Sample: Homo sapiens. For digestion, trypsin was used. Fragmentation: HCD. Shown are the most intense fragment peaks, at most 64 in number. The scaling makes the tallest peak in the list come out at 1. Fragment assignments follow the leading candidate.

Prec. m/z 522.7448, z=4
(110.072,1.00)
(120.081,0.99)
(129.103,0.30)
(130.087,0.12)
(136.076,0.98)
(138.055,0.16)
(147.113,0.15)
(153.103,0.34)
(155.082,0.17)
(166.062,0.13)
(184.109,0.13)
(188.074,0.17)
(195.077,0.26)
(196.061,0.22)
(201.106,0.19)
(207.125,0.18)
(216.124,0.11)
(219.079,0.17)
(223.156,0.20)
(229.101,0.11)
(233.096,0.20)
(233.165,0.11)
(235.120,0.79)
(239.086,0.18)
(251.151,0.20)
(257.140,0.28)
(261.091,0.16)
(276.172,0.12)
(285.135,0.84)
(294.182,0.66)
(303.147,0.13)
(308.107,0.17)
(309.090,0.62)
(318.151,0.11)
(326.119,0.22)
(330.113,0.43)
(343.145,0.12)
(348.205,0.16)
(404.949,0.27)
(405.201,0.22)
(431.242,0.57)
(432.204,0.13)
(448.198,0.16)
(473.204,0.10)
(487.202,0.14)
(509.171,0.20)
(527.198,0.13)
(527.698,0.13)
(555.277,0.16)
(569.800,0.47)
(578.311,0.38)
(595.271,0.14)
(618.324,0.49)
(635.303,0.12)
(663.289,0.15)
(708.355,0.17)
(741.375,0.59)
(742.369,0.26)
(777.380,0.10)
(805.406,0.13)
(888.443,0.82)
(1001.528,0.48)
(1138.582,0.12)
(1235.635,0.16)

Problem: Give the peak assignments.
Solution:
110.072,imm H
120.081,imm F
136.076,imm Y
285.135,FH internal
888.443,y6
235.120,PH internal
294.182,y2
741.375,y5
431.242,y3
618.324,y9++
1001.528,y7
569.800,y8++
578.311,y4
129.103,y1-H2O
257.140,FH-CO internal
195.077,b2-NH3
326.119,b3-NH3
251.151,HI internal
223.156,HI-CO internal
233.096,ME-CO internal
201.106,PM-CO internal
207.125,PH-CO internal
219.079,AM[+15.9949] internal
1235.635,y9
448.198,YFH internal
261.091,ME internal
348.205,PHI internal
147.113,y1
595.271,FYFH internal
805.406,PHIFYF internal
432.204,FHF internal
184.109,a2
276.172,y2-H2O
130.087,y1-NH3
1138.582,y8
343.145,b3
229.101,PM internal
216.124,y3++

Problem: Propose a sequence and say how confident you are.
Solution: NPMEAM[+15.9949]YPHIFYFHFK
Confidence in the match: highly likely
Lower-ranked matches: NPM[+15.9949]EAMYPHIFYFHFK (less likely)
Positional isomers that this scan does not fully resolve.

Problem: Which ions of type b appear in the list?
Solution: b3.